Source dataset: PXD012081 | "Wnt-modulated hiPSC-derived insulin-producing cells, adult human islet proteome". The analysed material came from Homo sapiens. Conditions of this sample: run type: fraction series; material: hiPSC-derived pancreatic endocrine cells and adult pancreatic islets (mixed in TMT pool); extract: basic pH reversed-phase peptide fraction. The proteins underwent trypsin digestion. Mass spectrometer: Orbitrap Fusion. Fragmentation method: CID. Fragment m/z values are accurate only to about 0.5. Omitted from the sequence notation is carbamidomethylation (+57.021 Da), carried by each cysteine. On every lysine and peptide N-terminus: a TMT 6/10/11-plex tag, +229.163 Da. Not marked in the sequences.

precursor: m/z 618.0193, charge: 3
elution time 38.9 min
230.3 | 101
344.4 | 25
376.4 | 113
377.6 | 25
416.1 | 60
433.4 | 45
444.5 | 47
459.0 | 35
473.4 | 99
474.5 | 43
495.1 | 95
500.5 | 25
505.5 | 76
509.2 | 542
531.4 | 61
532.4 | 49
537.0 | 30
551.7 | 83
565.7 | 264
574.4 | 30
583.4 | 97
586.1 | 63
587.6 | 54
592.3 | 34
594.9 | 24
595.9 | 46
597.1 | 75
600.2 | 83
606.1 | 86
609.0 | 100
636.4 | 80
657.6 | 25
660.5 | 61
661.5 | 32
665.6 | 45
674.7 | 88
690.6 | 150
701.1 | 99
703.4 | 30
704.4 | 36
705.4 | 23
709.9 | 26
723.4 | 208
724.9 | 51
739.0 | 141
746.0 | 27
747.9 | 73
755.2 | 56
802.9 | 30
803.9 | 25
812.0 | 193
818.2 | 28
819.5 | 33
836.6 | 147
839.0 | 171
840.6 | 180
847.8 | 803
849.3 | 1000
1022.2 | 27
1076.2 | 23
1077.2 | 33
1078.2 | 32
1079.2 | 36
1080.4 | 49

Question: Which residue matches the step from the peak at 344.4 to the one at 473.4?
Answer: The residue mass of glutamate (E) is 129.0, which matches the gap of 129.0.

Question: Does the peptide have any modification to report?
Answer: Modifications to report: none.

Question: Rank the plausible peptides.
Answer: NEKGEISMEK, probability 0.99

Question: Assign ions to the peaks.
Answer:
b1: 344.4
y1: 376.4
y1 isotope: 377.6
b2: 473.4
y2: 505.5
b5++: 509.2
b6++: 565.7
b7-H2O++: 600.2
b7++: 609.0
y3: 636.4
b8++: 674.7
y8++: 690.6
y4: 723.4
b9++: 739.0
y9++: 755.2
y5: 836.6